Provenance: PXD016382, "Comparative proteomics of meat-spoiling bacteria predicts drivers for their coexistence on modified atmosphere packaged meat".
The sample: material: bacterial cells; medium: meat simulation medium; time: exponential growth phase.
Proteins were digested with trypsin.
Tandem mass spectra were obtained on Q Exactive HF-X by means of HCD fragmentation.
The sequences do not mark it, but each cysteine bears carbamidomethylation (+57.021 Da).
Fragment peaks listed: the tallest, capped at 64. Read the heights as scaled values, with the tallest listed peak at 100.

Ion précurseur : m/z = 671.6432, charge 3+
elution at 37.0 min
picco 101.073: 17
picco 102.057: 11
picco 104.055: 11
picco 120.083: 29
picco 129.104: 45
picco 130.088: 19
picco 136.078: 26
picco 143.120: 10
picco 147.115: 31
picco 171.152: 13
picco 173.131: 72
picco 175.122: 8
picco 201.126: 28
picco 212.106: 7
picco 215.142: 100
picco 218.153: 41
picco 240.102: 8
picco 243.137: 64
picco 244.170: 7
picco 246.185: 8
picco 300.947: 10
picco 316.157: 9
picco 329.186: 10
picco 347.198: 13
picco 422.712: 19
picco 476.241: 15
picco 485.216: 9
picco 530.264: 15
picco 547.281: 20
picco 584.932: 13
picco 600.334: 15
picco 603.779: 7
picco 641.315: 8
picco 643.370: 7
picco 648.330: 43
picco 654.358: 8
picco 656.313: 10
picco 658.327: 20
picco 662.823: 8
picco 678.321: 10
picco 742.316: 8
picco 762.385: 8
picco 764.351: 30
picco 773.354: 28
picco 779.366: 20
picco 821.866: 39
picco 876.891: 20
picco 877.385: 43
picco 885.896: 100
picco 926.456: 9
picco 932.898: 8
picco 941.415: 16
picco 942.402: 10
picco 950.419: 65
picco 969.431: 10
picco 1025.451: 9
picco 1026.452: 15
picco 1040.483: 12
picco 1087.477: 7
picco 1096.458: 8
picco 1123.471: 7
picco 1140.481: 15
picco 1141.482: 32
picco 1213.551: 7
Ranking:
#1 IEQDTDRDNFMTAEEAK | 0.99
Mods: none
Molecular formula: C82H129N23O34S
Bonds covered: 14 of 16
Source protein: ATP-dependent Clp protease proteolytic subunit (clpP, A0A1D2LGV8)
Location: 165-181
Protein's organism: Brochothrix thermosphacta
Precursor neutral mass: 2011.908 Da
Order not shown by the fragments: T5-D6, R7-D8
Annotation:
a2 215.14
y15++ 885.90
y16++ 950.42
b2 243.14
y1-H2O 129.10
y6 648.33
y15-NH3++ 877.39
y2 218.15
y14++ 821.87
y1 147.12
y13++ 764.35
immonium F 120.08
y2-NH3 201.13
y15-H2O++ 876.89
y5 547.28
y7 779.37
y1-NH3 130.09
immonium Q 101.07
y16-H2O++ 941.42
y4 476.24
y3 347.20
y9 1040.48
immonium M 104.06
immonium E 102.06
y11++ 656.31
y3-H2O 329.19
y6-NH3++ 316.16
b9 1087.48